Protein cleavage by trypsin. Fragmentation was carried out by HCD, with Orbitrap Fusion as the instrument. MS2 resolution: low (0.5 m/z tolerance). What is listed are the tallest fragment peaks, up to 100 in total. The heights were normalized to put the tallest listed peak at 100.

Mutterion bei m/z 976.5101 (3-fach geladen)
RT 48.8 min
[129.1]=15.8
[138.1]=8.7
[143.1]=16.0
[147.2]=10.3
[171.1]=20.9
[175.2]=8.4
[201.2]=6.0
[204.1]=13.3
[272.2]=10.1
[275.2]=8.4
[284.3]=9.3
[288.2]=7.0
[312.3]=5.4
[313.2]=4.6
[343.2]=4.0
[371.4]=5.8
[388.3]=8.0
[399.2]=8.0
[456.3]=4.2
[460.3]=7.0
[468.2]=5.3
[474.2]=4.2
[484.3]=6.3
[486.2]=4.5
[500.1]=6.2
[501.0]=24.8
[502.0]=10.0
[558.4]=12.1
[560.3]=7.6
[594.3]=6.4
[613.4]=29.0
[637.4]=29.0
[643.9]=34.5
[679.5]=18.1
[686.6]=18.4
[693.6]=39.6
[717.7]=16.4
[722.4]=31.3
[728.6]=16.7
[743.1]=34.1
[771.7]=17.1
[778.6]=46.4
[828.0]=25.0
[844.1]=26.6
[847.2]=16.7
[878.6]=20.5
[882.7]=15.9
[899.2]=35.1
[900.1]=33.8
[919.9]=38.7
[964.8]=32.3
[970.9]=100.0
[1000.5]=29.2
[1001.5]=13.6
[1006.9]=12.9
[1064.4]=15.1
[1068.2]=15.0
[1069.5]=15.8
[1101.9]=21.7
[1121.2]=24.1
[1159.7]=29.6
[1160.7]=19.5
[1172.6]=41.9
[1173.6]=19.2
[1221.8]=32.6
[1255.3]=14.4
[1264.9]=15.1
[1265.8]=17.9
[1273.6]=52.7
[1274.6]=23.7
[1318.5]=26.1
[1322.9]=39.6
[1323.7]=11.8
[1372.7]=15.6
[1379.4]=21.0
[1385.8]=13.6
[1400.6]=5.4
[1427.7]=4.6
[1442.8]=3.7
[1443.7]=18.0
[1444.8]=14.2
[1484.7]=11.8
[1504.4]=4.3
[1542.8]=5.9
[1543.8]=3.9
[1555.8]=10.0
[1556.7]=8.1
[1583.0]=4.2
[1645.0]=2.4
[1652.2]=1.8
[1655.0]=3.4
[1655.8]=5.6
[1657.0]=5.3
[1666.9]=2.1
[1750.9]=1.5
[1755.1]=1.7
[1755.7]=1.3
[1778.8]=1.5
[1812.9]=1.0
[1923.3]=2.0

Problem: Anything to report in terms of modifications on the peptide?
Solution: No modification to report.

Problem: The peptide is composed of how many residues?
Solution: Its length is 29 residues.

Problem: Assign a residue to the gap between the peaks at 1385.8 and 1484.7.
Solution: Between the peaks lies a gap of 98.9, matching valine (V), for which the residue mass is 99.1.

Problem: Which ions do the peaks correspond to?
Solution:
147.2,y1 +K
275.2,y2 +K
138.1,y2(2+)
388.3,y3 +L
613.4,y6 +GPA
1000.5,y10
501.0,y10(2+)
558.4,y11(2+) +D
1172.6,y12 +G
1273.6,y13 +T
637.4,y13(2+)
1372.7,y14 +V
1443.7,y15 +A
722.4,y15(2+)
1542.8,y16 +V
771.7,y16(2+)
1221.8,y24(2+)
844.1,y25(3+) +S
1322.9,y26(2+) +D
1379.4,y27(2+) +I
919.9,y27(3+)
171.1,b2 +GI
284.3,b3 +I
399.2,b4 +D
486.2,b5 +S
643.9,b12(2+)
1385.8,b13 +V
693.6,b13(2+)
1484.7,b14 +V
743.1,b14(2+)
1555.8,b15 +A
778.6,b15(2+)
1655.0,b16 +V
828.0,b16(2+)
878.6,b17(2+) +T
1812.9,b18 +G
964.8,b19(2+) +D
129.1,y1-18
468.2,b5-18
143.1,a2
728.6,y7 or y21(3+)
970.9,prec-18(3+)
1001.5,y10 isotope
1173.6,y12 isotope
1274.6,y13 isotope
1444.8,y15 isotope
1543.8,y16 isotope
1556.7,b15 isotope

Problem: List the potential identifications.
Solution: GIIDSTTGEQRQVVAVTGDGTNDGPALKK
P(correct): 0.99

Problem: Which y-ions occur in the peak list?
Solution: y1, y2, y3, y6, y10, y11, y12, y13, y14, y15, y16, y24, y25, y26 and y27.